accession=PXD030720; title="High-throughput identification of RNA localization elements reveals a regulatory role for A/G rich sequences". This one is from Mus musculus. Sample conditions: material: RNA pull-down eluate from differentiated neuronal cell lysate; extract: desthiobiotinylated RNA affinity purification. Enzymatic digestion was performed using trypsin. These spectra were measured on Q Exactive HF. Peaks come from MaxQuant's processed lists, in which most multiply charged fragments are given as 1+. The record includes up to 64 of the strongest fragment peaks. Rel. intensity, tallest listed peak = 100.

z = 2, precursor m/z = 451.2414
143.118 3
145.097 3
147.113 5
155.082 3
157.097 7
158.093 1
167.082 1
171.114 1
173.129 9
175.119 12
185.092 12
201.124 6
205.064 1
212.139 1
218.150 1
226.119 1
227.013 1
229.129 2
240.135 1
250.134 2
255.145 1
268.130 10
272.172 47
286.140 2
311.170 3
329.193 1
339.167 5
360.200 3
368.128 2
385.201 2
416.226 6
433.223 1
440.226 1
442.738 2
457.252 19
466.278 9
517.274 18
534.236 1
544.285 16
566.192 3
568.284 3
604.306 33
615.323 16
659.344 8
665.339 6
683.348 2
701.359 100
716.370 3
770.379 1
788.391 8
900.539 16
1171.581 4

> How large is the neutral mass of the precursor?
In daltons, 900.468, from (m/z − 1.00728) × 2.

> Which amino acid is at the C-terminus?
Arginine, symbol R.

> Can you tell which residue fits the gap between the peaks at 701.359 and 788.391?
Delta = 87.032; match: serine (S) (residue mass 87.032).

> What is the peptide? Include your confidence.
LSPSTSGPR [secure, 99%]

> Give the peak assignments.
175.119  y1 +R
272.172  y2 +P
329.193  y3 +G
416.226  y4 +S
517.274  y5 +T
604.306  y6 +S
701.359  y7 +P
788.391  y8 +S
201.124  b2 +LS
158.093  y1-17
255.145  y2-17
250.134  y5-18^2+
683.348  y7-18
770.379  y8-18
173.129  a2
155.082  int. GP
157.097  int. SP-28
167.082  int. SP-18
185.092  int. SP
268.130  int. PST-18
286.140  int. PST